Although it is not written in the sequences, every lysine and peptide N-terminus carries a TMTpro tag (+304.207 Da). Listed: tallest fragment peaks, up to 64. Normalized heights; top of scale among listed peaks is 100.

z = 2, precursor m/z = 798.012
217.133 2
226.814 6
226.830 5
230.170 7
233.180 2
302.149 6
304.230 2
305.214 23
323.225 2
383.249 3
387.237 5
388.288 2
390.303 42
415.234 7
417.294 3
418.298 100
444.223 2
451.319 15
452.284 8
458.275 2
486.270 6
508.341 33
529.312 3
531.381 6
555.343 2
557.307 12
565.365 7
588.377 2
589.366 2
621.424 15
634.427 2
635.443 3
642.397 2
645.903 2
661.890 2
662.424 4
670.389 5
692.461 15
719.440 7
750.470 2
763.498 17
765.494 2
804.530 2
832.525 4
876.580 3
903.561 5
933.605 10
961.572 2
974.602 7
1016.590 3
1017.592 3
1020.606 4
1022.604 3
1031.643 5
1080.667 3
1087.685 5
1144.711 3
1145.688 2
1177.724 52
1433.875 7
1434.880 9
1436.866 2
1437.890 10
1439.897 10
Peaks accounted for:
  451.319 y1 +K
  508.341 y2 +G
  621.424 y3 +I
  692.461 y4 +A
  763.498 y5 +A
  876.580 y6 +I
  933.605 y7 +G
  1080.667 y8 +F
  1177.724 y9 +P
  589.366 y9²⁺
  418.298 b1 +I
  662.424 b3 +PF
  719.440 b4 +G
  832.525 b5 +I
  903.561 b6 +A
  974.602 b7 +A
  1087.685 b8 +I
  1144.711 b9 +G
  390.303 a1
  634.427 a3
  804.530 a5
  302.149 PFG internal
  415.234 PFGI internal
  486.270 PFGIA internal
  557.307 PFGIAA internal
  305.214 tag ion
Best hit: IPFGIAAIGK
Certainty: 99%
Mods: only the fixed ones; Intensity explained: 73%; Backbone bonds with an ion: 9 of 9; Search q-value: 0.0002; Protein match: Glycine--tRNA ligase (glyQS, Q6MNT9); Residues: 171-180; Residues whose order the peaks leave open: none

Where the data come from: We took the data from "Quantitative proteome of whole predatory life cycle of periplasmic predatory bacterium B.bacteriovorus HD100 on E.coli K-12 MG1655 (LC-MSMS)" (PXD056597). Species sampled: Bdellovibrio bacteriovorus HD100. Proteolysis: trypsin. What were the spectra measured on? Orbitrap Fusion Lumos.